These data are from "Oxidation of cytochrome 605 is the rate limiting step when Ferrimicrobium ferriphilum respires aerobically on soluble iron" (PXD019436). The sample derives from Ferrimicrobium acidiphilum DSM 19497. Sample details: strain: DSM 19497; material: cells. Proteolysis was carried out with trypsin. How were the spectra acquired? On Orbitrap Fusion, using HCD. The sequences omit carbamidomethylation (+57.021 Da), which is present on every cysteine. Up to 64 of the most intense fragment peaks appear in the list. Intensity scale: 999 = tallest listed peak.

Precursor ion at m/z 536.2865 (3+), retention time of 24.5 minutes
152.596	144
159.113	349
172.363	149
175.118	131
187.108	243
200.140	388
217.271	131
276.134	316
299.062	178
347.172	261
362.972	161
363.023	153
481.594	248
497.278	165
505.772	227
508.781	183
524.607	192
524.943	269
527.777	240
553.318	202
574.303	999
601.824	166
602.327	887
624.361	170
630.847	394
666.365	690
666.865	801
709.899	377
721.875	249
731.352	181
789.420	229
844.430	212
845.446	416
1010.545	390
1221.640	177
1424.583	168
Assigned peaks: 175.118 (y1); 553.318 (y4); 624.361 (y5); 1010.545 (y9); 505.772 (y9++); 574.303 (y10++); 630.847 (y11++); 666.365 (y12++); 276.134 (b2); 347.172 (b3); 527.777 (b10++); 721.875 (y13-NH3++); 666.865 (y12++ iso1)
Putative peptide: FQAIHGDLTAHIQR (very strong, 99%)
Mods: none | Formula: C71H111N23O20 | Calculated mass: 1605.8376 Da | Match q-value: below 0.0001